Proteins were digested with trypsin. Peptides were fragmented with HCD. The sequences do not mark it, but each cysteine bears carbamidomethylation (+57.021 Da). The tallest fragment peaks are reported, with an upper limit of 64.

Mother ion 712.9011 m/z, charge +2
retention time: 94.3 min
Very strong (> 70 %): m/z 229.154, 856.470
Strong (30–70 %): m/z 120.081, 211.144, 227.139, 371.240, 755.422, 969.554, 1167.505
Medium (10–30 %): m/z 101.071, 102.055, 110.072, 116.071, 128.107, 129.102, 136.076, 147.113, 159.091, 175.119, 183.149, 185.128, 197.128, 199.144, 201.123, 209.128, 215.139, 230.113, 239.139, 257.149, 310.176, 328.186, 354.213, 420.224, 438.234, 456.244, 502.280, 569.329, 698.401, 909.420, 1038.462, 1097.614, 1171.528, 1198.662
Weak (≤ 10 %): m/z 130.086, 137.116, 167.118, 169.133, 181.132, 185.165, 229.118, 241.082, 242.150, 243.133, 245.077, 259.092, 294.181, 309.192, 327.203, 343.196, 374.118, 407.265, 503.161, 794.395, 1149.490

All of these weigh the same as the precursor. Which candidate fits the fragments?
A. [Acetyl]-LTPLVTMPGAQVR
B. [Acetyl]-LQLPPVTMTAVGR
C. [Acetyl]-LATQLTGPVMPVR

Answer: C
Matched b and y fragment ions: 2 for A, 1 for B and 13 for C.

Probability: 0.99
Ions assigned:
mz,ion
175.119,y1
371.240,y3
502.280,y4
698.401,y6
755.422,y7
856.470,y8
969.554,y9
1097.614,y10
1198.662,y11
227.139,b2
328.186,b3
456.244,b4
569.329,b5
354.213,y3-NH3
420.224,y8-NH3++
209.128,b2-H2O
310.176,b3-H2O
438.234,b4-H2O
128.107,a1
199.144,a2
169.133,int. PV-CO
197.128,int. PV
215.139,int. LT
230.113,int. TQ
242.150,int. QL
343.196,int. TQL
101.071,immonium Q